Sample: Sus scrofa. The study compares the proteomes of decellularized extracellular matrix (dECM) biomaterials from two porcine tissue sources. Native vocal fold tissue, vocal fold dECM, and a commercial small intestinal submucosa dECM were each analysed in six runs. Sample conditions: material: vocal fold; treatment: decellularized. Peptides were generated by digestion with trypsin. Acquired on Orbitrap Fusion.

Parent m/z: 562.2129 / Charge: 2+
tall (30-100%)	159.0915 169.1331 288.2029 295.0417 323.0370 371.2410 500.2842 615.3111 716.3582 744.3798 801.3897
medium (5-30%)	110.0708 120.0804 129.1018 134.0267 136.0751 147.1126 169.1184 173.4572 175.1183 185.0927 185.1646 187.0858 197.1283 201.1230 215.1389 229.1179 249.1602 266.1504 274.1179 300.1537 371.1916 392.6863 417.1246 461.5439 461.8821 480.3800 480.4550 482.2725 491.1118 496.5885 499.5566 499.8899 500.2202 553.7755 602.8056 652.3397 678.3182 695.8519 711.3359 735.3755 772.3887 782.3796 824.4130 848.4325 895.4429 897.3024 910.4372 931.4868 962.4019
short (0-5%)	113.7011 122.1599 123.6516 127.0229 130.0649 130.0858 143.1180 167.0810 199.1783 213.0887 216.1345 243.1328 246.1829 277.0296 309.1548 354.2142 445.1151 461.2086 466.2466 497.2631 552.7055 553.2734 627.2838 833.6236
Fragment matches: {"y1": 175.1183, "y3": 371.2410, "y4": 500.2842, "y5": 615.3111, "y6": 801.3897, "y7": 962.4019, "b2": 323.0370, "y3-NH3": 354.2142, "y4-H2O": 482.2725, "y6-NH3²⁺": 392.6863, "a1": 134.0267, "a2": 295.0417, "PV-CO internal": 169.1331, "PV internal": 197.1283, "imm W": 159.0915}
What it could be:
- C(+58.01)C(+58.01)WDEPVR - 99%
PTMs: carboxymethylation on C1 and carboxymethylation on C2; Chemical formula: C46H66N12O17S2; Precursor mass error: +0.2 ppm; Intensity explained: 51%; Bond coverage: 6 of 7; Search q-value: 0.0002; Precursor neutral mass: 1122.411 Da; Order not fixed by the main ion series: P6-V7